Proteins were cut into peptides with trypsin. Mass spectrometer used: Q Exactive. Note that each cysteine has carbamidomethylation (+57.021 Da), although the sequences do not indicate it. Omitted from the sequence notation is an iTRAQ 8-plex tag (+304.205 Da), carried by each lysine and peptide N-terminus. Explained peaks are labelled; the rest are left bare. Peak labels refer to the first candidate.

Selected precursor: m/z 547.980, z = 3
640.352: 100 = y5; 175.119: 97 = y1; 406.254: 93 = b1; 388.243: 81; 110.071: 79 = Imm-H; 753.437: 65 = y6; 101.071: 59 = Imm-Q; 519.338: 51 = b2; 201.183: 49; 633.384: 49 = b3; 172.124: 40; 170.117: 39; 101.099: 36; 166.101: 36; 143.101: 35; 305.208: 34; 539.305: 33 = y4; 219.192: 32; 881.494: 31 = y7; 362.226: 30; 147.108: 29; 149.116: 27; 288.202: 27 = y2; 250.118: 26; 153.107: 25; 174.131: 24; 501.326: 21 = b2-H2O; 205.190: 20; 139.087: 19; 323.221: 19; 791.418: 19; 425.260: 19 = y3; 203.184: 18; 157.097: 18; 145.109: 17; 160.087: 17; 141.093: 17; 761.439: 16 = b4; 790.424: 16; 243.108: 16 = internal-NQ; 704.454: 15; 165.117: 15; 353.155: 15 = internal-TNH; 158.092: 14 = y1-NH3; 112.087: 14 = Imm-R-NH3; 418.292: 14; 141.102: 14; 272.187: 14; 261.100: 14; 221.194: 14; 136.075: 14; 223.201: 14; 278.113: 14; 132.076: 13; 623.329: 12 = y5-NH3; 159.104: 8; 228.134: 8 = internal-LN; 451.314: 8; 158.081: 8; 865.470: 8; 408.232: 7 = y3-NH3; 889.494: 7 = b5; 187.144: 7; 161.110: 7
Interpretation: TLNQQLTNHIR [99%]
Calculated monoisotopic mass: 1640.9265 Da; Matched intensity: 47%; Bond coverage: 10 of 10; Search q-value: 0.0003